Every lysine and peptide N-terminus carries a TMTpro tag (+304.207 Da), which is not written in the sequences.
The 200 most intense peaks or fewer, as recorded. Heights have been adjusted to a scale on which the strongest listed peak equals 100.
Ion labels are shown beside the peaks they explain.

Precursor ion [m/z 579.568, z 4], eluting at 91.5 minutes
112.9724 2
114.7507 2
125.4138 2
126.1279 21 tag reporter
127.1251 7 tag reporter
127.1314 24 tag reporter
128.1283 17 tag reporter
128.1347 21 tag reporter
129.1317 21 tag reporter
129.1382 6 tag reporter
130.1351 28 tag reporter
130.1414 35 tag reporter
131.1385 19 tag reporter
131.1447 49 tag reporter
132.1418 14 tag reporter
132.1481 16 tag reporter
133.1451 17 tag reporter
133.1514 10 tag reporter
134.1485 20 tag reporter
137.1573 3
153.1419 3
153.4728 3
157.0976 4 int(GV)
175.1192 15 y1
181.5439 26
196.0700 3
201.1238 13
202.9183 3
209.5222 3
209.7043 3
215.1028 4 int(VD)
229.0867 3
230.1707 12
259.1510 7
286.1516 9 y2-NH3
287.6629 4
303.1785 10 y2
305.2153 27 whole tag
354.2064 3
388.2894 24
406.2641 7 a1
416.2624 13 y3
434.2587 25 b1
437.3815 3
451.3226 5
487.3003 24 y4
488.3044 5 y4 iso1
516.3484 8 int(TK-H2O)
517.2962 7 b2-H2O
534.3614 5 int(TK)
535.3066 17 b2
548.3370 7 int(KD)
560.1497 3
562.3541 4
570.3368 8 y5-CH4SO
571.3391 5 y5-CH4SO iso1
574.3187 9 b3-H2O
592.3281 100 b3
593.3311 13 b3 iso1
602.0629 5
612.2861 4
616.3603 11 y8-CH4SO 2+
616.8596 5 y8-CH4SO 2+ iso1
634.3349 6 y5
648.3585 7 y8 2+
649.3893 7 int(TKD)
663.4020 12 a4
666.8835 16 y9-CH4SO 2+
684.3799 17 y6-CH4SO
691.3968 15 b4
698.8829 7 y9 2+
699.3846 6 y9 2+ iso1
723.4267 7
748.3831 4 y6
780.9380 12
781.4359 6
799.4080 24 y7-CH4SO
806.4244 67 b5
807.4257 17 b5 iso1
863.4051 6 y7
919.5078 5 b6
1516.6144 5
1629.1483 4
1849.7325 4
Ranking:
#1 ETGVDLTKDNM(ox)ALQR	0.99
PTMs: oxidation on M11
Elemental formula: C85[13C]14H169N23[15N]4O33S
Calculated monoisotopic mass: 2314.2448 Da
Intensity explained: 83%
Bonds covered: 14 of 14
Protein: Stress-70 protein, mitochondrial (Hspa9, P38647)
Organism: Mus musculus
Precursor neutral mass: 2314.243 Da
Order not shown by the fragments: none

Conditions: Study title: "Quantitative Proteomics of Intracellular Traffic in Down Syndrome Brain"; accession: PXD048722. Sample source (organism): Mus musculus. Sample details: strain: Ts65Dn x B6C3F1 offspring; material: cerebral cortex synaptic fraction; extract: Triton-insoluble synaptic fraction. Peptides were produced with trypsin as the protease. The peptides were measured on Orbitrap Fusion.